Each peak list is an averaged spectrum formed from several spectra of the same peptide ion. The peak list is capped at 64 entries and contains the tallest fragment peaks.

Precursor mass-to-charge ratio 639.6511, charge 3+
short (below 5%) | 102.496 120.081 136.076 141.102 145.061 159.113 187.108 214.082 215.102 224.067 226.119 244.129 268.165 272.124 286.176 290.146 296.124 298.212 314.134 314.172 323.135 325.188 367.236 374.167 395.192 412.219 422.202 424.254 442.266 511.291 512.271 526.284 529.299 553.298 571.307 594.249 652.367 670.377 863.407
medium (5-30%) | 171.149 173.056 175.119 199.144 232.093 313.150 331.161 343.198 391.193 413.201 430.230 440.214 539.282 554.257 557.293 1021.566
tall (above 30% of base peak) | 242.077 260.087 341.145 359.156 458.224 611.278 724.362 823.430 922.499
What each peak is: F immonium (120.081)
Proposed sequence: GEFVEGISDPNDPKWVK 60%

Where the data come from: Source species: Escherichia coli. Acquired with HCD fragmentation.